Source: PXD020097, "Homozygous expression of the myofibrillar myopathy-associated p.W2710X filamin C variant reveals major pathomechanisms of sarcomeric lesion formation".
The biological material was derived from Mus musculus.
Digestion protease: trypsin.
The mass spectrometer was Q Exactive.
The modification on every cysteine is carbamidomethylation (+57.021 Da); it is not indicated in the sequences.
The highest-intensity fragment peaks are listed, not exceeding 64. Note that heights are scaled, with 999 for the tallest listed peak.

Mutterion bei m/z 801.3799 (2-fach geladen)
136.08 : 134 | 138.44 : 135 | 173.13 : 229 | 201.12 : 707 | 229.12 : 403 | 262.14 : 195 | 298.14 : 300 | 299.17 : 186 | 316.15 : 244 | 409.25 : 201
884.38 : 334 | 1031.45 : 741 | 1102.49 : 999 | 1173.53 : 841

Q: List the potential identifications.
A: VESLAAFAECYVDK
Confidence: high, 99%
Not ruled out: none

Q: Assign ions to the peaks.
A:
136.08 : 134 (immonium Y) | 138.44 : 135 (n/a) | 173.13 : 229 (n/a) | 201.12 : 707 (a2) | 229.12 : 403 (b2) | 262.14 : 195 (y2) | 298.14 : 300 (b3-H2O) | 299.17 : 186 (n/a) | 316.15 : 244 (b3) | 409.25 : 201 (n/a)
884.38 : 334 (y7) | 1031.45 : 741 (y8) | 1102.49 : 999 (y9) | 1173.53 : 841 (y10)

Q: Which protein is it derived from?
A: Ryanodine receptor 1 (Ryr1, E9PZQ0), residues 1956 to 1969 (other genes whose proteins hold it: 1).

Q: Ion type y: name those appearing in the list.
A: y2, y7, y8, y9 and y10.